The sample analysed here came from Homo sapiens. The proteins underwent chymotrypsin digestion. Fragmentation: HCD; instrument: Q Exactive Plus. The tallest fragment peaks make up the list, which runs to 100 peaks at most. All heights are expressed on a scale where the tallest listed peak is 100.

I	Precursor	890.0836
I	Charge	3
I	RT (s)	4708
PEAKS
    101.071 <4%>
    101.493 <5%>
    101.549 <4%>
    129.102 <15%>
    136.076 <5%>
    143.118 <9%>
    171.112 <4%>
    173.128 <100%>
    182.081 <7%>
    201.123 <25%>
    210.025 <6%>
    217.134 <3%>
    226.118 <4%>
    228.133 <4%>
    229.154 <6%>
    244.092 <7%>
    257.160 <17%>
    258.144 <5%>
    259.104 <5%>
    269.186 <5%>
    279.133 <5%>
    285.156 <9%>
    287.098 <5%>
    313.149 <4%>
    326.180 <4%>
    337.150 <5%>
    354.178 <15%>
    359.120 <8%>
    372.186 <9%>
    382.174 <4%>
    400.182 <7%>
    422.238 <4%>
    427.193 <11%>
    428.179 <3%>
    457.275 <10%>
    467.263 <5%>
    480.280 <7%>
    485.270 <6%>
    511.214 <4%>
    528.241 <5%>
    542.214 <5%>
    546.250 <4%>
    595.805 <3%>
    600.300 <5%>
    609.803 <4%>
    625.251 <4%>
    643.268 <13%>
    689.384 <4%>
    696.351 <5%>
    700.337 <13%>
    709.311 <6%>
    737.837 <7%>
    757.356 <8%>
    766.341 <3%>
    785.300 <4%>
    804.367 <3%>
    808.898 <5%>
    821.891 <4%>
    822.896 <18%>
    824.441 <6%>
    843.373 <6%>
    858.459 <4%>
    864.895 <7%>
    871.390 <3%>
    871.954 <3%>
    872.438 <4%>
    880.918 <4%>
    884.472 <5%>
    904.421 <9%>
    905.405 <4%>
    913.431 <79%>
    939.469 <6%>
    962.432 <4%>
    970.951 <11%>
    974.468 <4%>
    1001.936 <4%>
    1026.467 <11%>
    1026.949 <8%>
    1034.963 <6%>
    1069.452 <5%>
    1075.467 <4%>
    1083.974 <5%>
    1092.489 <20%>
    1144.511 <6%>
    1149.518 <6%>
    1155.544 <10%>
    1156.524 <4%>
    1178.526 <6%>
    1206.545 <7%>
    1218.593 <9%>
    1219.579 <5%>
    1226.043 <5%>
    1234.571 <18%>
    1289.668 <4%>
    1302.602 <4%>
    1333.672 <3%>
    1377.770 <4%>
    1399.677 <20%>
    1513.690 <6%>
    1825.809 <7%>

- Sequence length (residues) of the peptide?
  Its length is 25 residues.

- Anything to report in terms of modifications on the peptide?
  Nope.

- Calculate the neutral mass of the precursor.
  Using (m/z − 1.00728) × 3, the mass is 2667.229 Da.

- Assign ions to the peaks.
  182.081 = y1, 480.280 = y4, 696.351 = y6, 824.441 = y7, 939.469 = y8, 1302.602 = y11, 1399.677 = y12, 700.337 = y12++, 757.356 = y13++, 864.895 = y15++, 913.431 = y16++, 970.951 = y17++, 1034.963 = y18++, 1092.489 = y19++, 804.367 = y22+++, 1234.571 = y23++, 201.123 = b2, 258.144 = b3, 372.186 = b5, 485.270 = b6, 600.300 = b7, 843.373 = b9, 1155.544 = b12, 1513.690 = b15, 904.421 = y16-H2O++, 962.432 = y17-NH3++, 1026.467 = y18-NH3++, 1083.974 = y19-NH3++, 1226.043 = y23-NH3++, 354.178 = b5-H2O, 467.263 = b6-H2O, 1178.526 = b23-H2O++, 173.128 = a2, 457.275 = a6, 143.118 = internal IG-CO, 171.112 = internal IG, 228.133 = internal IGG, 244.092 = internal DQ, 285.156 = internal IGGG, 313.149 = internal PSQ, 359.120 = internal DQD, 427.193 = internal PSQN, 428.179 = internal QDPS, 101.071 = Q immonium, 136.076 = Y immonium

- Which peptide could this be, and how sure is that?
  SIGGGIDQDPSQNPFSEDKTDKGIY - near certain